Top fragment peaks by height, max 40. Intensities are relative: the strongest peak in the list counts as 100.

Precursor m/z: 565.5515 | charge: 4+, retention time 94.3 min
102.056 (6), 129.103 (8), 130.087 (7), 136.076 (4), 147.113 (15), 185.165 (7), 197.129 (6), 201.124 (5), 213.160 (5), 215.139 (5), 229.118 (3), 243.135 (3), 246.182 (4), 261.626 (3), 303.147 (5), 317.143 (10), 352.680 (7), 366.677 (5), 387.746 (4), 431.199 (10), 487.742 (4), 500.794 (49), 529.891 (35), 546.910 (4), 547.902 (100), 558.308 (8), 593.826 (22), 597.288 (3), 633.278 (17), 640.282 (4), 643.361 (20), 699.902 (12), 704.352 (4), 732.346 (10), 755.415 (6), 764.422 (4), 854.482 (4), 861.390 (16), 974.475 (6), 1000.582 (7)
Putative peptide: C[+57.0215]SRTQVELVADPETRTVAVK [99%]
Formula: C94H163N29O33S
Theoretical neutral mass: 2258.1689 Da
Error: +3.5 ppm
Explained intensity: 62%
Bonds covered: 10 of 19
Protein match: Bifunctional polynucleotide phosphatase/kinase (PNKP, Q96T60)
Organism: Homo sapiens
Measured neutral mass: 2258.177 Da
Stretches of unproven order: C1-Q5, P12-E13, T14-A18
Assigned peaks:
102.056,imm E
129.103,y1-18
130.087,y1-17
147.113,y1
185.165,int(LV-28)
201.124,int(TV)
213.160,int(LV)
215.139,int(EL-28)
229.118,int(VE)
243.135,int(EL)
246.182,y2
317.143,b5^2+
366.677,b6^2+
387.746,y7^2+
431.199,b7^2+
487.742,b8^2+
500.794,y9^2+
558.308,y10^2+
593.826,y11^2+
633.278,b5
643.361,y12^2+
699.902,y13^2+
704.352,a6
732.346,b6
755.415,y14-18^2+
764.422,y14^2+
861.390,b7
974.475,b8
1000.582,y9

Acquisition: Organism(s): Homo sapiens. Conditions of this sample: material: colorectal tissue, microdissected cells (FFPE); clinical group: cancer. The peptides result from digestion with trypsin. Which fragmentation method? HCD.